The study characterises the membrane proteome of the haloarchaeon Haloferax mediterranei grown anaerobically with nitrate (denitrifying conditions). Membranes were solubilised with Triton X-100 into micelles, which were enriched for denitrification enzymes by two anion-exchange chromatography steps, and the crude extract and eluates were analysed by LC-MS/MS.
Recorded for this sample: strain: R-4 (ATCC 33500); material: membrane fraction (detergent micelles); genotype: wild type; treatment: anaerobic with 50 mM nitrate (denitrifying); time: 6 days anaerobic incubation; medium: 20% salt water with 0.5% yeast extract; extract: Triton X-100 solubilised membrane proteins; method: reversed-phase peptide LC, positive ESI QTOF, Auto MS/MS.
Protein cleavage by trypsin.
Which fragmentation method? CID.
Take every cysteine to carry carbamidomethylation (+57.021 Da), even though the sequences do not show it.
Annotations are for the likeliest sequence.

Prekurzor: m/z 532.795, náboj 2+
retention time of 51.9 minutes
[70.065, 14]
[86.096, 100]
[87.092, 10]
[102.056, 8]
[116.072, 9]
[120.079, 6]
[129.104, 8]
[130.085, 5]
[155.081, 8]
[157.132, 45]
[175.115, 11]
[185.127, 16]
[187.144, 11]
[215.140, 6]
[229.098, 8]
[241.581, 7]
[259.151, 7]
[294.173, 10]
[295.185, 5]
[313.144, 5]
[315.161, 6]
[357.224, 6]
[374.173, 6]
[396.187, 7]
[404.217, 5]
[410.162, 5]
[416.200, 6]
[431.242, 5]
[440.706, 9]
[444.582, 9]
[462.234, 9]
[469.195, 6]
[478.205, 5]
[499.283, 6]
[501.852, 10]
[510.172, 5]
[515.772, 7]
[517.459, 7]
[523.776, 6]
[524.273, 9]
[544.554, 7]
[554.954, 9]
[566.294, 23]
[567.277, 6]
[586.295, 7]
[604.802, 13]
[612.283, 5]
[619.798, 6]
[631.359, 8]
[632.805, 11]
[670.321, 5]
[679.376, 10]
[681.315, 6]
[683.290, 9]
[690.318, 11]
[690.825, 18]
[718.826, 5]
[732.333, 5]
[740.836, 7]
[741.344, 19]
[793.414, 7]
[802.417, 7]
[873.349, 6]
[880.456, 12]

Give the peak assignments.
175.115 y1, 566.294 y4, 679.376 y5, 793.414 y6, 880.456 y7, 185.127 b2, 499.283 b5, 157.132 a2, 523.776 precursor-H2O++, 524.273 precursor-NH3++, 86.096 imm L/I

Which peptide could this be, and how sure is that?
ALSNLYLDR (firm)

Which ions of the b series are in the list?
b2 and b5.

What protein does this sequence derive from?
S-adenosylmethionine synthase (mat, I3R5D5), residues 46 to 54.

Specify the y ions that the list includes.
y1, y4, y5, y6 and y7.

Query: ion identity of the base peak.
You are looking at imm L/I at m/z 86.096, which corresponds to the immonium ion of leucine or isoleucine.